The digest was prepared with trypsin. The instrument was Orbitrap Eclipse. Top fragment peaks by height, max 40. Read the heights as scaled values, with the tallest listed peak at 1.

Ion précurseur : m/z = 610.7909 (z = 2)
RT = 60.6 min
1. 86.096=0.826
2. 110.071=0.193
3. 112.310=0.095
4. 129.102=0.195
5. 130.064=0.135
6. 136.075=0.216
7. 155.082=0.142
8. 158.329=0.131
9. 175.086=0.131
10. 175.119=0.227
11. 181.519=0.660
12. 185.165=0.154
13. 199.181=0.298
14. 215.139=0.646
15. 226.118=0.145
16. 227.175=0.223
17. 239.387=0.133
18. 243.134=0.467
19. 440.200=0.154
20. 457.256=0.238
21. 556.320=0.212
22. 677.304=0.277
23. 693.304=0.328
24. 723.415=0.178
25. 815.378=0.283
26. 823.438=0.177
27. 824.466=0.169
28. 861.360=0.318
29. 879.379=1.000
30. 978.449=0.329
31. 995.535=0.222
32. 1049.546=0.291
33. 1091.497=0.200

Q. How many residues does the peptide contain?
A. Residue count: 9.

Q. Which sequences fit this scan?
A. ELVWQEM(ox)NR (prob. 99%)

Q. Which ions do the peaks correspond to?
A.
m/z 86.096: immonium L/I
m/z 175.119: y1+
m/z 215.139: a2+
m/z 243.134: b2+
m/z 440.200: y6++
m/z 693.304: y5+
m/z 815.378: y6-CH4SO+
m/z 861.360: y6-H2O+
m/z 879.379: y6+
m/z 978.449: y7+

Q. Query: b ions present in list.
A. b2.

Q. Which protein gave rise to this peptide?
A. Serine aminopeptidase S33 domain-containing protein (TGME49_286580, S8F5C0), residues 938 to 946.